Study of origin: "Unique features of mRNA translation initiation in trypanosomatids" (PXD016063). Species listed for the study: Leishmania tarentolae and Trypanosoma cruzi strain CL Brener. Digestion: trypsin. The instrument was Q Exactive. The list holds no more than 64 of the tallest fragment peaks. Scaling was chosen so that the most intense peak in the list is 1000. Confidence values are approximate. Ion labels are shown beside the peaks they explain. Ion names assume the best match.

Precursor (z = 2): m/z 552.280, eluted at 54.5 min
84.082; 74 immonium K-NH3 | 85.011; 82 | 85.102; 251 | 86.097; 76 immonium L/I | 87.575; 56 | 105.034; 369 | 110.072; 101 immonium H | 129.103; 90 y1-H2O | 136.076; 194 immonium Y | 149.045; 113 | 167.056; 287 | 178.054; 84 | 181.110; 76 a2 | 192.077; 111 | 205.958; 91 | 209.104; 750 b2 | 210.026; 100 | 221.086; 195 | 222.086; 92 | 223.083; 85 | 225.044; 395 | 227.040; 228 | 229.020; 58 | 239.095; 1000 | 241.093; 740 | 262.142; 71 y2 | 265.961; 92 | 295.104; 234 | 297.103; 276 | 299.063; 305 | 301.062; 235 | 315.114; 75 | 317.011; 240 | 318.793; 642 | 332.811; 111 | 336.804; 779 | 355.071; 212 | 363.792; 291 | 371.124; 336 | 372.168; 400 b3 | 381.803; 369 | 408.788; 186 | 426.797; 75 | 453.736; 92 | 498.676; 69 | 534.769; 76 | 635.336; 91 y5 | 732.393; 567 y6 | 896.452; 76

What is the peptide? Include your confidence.
AHYPPLYDK
Reliability: almost certain

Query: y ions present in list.
y2, y5 and y6.

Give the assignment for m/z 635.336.
m/z 635.336 corresponds to y5, i.e. the last 5 residues (PLYDK), charge 1+.

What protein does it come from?
Uncharacterized protein (Tc00.1047053510313.20, Q4CLT8, Trypanosoma cruzi), residues 24 to 32.

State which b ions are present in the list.
b2 and b3.